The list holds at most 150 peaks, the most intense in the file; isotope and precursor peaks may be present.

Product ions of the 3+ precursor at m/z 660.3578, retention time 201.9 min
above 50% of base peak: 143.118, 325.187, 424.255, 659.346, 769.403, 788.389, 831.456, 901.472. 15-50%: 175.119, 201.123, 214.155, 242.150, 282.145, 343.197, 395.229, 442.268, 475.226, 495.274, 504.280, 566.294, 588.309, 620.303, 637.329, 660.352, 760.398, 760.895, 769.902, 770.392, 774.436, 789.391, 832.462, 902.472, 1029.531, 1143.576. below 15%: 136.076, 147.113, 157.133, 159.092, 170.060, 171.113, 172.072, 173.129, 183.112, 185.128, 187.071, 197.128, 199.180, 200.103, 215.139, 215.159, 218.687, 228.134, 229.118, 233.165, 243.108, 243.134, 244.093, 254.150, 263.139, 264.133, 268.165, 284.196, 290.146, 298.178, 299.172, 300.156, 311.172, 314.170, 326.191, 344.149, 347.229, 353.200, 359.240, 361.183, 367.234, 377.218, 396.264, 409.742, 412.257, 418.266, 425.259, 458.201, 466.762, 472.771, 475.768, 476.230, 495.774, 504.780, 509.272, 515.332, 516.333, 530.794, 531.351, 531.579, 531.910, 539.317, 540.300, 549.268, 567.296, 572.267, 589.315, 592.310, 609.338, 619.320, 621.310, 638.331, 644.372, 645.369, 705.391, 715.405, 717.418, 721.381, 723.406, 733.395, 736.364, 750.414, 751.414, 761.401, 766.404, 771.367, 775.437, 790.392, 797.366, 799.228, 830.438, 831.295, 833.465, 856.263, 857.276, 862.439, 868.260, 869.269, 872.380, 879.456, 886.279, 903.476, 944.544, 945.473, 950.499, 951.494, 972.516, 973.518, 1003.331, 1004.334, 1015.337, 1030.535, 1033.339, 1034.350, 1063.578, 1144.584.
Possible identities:
  [Carbamidomethyl]-IATVPPSLNGALEALNADR [70%]
  another sequence or form [30%]
Fragment matches: 143.12 (a1), 157.13 (AL-CO internal), 171.11 (b1), 172.07 (NG internal), 173.13 (TV-CO internal), 175.12 (y1), 183.11 (TV-H2O internal), 185.13 (AL internal), 187.07 (AD internal), 197.13 (VP internal), 201.12 (TV internal), 214.16 (a2), 215.14 (LE-CO internal), 215.16 (a2 isotope), 228.13 (LN internal), 242.15 (b2), 243.11 (NGA internal), 243.13 (LE internal), 264.13 (PPS-H2O internal), 282.15 (PPS internal), 290.15 (y2), 298.18 (TVP internal), 299.17 (ALN internal), 314.17 (ALE internal), 325.19 (b3-H2O), 326.19 (b3-H2O isotope), 343.20 (b3), 361.18 (y3), 395.23 (TVPP internal), 424.26 (b4-H2O), 425.26 (b4-H2O isotope), 442.27 (b4), 458.20 (y4-NH3), 475.23 (y4), 476.23 (y4 isotope), 509.27 (PPSLN internal), 539.32 (b5), 566.29 (PPSLNG internal), 567.30 (PPSLNG internal isotope), 588.31 (y5), 589.32 (y5 isotope), 660.35 (prec^3), 705.39 (b7-H2O), 723.41 (b7), 760.40 (y15-H2O^2), 760.90 (y15-NH3^2), 761.40 (y15-NH3^2 isotope), 769.40 (y15^2), 769.90 (y15^2 isotope), 771.37 (y7-NH3), 788.39 (y7), 789.39 (y7 isotope), 790.39 (y7 2nd isotope), 901.47 (y8), 902.47 (y8 isotope), 903.48 (y8 2nd isotope), 972.52 (y9), 973.52 (y9 isotope), 1029.53 (y10), 1030.54 (y10 isotope), 1143.58 (y11), 1144.58 (y11 isotope)

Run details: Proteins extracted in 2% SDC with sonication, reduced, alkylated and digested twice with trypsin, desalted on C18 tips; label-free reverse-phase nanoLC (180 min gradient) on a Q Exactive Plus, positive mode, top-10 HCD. Conditions of this sample: organism: Synechococcus; treatment: cyanophage infection. Proteins were proteolysed with trypsin. Note that fragmentation was by HCD.